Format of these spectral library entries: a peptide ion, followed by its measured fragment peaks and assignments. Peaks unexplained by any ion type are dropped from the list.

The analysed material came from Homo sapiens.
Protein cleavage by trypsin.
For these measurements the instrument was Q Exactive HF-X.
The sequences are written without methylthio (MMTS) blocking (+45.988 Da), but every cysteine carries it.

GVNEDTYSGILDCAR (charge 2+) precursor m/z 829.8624
157.098 | 2225 <b2>
244.092 | 3166 <int. NE>
395.152 | 2273 <y3>
510.182 | 6008 <y4>
515.209 | 2332 <b5>
616.259 | 3245 <b6>
623.265 | 7462 <y5>
751.814 | 2674 <y13(2+)>
752.320 | 4846 <y13(2+)+i>
793.368 | 6802 <y7>
820.852 | 5874 <parent-H2O(2+)>
866.362 | 2277 <b8>
880.404 | 10000 <y8>
1036.463 | 2814 <b10>
1043.469 | 6437 <y9>
1144.512 | 5996 <y10>
1149.542 | 2623 <b11>
1259.539 | 4777 <y11>
Reliability: almost certain, 99%